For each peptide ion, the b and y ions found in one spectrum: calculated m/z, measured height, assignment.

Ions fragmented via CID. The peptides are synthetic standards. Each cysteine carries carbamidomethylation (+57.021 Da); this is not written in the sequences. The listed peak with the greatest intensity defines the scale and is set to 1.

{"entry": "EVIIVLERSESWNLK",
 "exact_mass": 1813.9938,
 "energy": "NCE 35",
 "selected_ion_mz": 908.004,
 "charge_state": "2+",
 "data": [[342.2024, 0.17, "b3"], [374.2398, 0.25, "y3"], [455.2864, 0.25, "b4"], [554.3548, 0.17, "b5"], [560.3191, 0.25, "y4"], [631.3304, 0.08, "y10 2+"], [647.3511, 0.50, "y5"], [680.8646, 0.50, "y11 2+"], [737.4066, 0.50, "y12 2+"], [776.3937, 0.17, "y6"], [778.4094, 0.08, "b13 2+"], [793.9487, 0.25, "y13 2+"], [834.9514, 0.58, "b14 2+"], [843.4828, 1.00, "y14 2+"], [863.4258, 0.50, "y7"], [952.5826, 0.25, "b8"], [1019.5269, 0.42, "y8"], [1039.6146, 0.17, "b9"], [1148.5695, 0.50, "y9"], [1168.6572, 0.92, "b10"], [1255.6892, 0.42, "b11"], [1261.6536, 0.58, "y10"], [1360.7219, 0.50, "y11"], [1441.7686, 0.42, "b12"], [1473.8060, 0.17, "y12"], [1555.8115, 0.42, "b13"], [1668.8955, 0.58, "b14"]]}

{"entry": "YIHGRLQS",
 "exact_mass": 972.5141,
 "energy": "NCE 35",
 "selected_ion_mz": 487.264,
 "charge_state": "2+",
 "data": [[277.1547, 0.04, "b2"], [349.1906, 1.00, "y6 2+"], [405.7327, 0.05, "y7 2+"], [414.2136, 0.16, "b3"], [434.7430, 0.23, "b7 2+"], [503.2936, 0.01, "y4"], [560.3151, 0.22, "y5"], [627.3362, 0.01, "b5"], [697.3740, 0.23, "y6"], [740.4202, 0.02, "b6"]]}

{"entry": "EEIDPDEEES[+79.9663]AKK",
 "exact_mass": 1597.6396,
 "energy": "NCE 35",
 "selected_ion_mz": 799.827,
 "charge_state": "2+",
 "data": [[259.0925, 0.04, "b2"], [346.2449, 0.02, "y3"], [372.1765, 0.03, "b3"], [487.2035, 0.20, "b4"], [508.2026, 0.65, "y8 2+"], [513.2432, 0.05, "y4"], [556.7290, 1.00, "y9 2+"], [614.2425, 0.27, "y10 2+"], [642.2858, 0.05, "y5"], [670.7845, 0.21, "y11 2+"], [699.2832, 0.06, "b6"], [726.7744, 0.05, "b12 2+"], [735.3058, 0.06, "y12 2+"], [771.3284, 0.10, "y6"], [828.3257, 0.03, "b7"], [900.3710, 0.09, "y7"], [957.3683, 0.01, "b8"], [1015.3979, 0.12, "y8"], [1086.4110, 0.03, "b9"], [1112.4507, 0.69, "y9"], [1227.4777, 0.13, "y10"], [1340.5618, 0.02, "y11"], [1452.5414, 0.02, "b12"]]}

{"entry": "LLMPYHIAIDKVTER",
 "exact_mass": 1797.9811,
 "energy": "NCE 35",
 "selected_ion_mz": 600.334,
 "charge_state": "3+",
 "data": [[227.1754, 0.08, "b2"], [316.6899, 0.01, "y5 2+"], [358.2159, 0.02, "b3"], [504.2776, 0.02, "y4"], [591.3355, 0.02, "y10 2+"], [632.3726, 0.02, "y5"], [672.8671, 0.03, "y11 2+"], [721.3936, 1.00, "y12 2+"], [786.9138, 0.94, "y13 2+"], [843.4558, 0.08, "y14 2+"]]}

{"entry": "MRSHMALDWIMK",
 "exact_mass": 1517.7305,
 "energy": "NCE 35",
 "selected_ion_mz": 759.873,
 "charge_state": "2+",
 "data": [[278.1533, 0.14, "y2"], [288.1489, 0.03, "b2"], [357.6624, 0.03, "b6 2+"], [375.1809, 0.01, "b3"], [391.2374, 0.05, "y3"], [414.2044, 0.01, "b7 2+"], [438.7360, 0.01, "y7 2+"], [471.7178, 0.18, "b8 2+"], [512.2398, 0.04, "b4"], [564.7575, 0.39, "b9 2+"], [572.7857, 0.03, "y9 2+"], [577.3167, 0.58, "y4"], [616.3018, 0.03, "y10 2+"], [621.2996, 0.32, "b10 2+"], [643.2803, 0.08, "b5"], [686.8198, 0.20, "b11 2+"], [692.3436, 0.09, "y5"], [694.3523, 0.12, "y11 2+"], [714.3174, 0.12, "b6"], [805.4277, 0.04, "y6"], [827.4015, 0.13, "b7"], [876.4648, 0.05, "y7"], [942.4284, 1.00, "b8"], [1007.5052, 0.04, "y8"], [1128.5077, 0.17, "b9"], [1144.5642, 0.03, "y9"], [1231.5962, 0.07, "y10"], [1241.5918, 0.38, "b10"], [1372.6323, 0.11, "b11"]]}

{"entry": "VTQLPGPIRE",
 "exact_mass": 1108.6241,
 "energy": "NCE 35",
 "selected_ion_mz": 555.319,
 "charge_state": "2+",
 "data": [[304.1616, 0.04, "y2"], [329.1819, 0.16, "b3"], [334.6899, 0.04, "y6 2+"], [442.2660, 0.38, "b4"], [455.2613, 0.08, "y8 2+"], [481.7927, 0.05, "b9 2+"], [505.7851, 0.03, "y9 2+"], [514.2984, 0.02, "y4"], [539.3188, 0.02, "b5"], [571.3198, 0.03, "y5"], [596.3402, 0.01, "b6"], [668.3726, 1.00, "y6"], [781.4567, 0.10, "y7"], [806.4771, 0.03, "b8"], [909.5153, 0.04, "y8"]]}